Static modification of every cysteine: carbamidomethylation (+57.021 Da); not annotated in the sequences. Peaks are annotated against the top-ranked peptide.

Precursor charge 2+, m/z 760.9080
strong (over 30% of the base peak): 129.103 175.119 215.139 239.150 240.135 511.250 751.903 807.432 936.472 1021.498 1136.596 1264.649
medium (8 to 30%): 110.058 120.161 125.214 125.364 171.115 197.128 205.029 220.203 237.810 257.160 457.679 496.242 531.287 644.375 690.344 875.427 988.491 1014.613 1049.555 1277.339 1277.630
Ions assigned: 175.119 -> y(1) +R; 531.287 -> y(4) +EQV; 644.375 -> y(5) +L; 807.432 -> y(6) +Y; 936.472 -> y(7) +E; 1049.555 -> y(8) +L; 1136.596 -> y(9) +S; 1264.649 -> y(10) +Q; 257.160 -> b(2) +QK; 239.150 -> b(2)-H2O; 240.135 -> b(2)-NH3; 751.903 -> prec-H2O^2+
Proposed peptide: QKQSLEYLEQVR
Match probability: 99%
Modified residues: none
Precursor mass error: +1.3 ppm
Intensity explained: 55%
Bond coverage: 8 of 11
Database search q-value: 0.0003
Protein: GTP-binding protein 4 (GTPBP4, Q9BZE4)
Protein's organism: Homo sapiens
Order not shown by the fragments: Q1-K2, E9-V11

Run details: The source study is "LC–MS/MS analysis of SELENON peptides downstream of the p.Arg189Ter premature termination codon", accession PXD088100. Organism of origin: Homo sapiens. Proteins were subjected to digestion with trypsin. MS instrument: Q Exactive | fragmentation: HCD.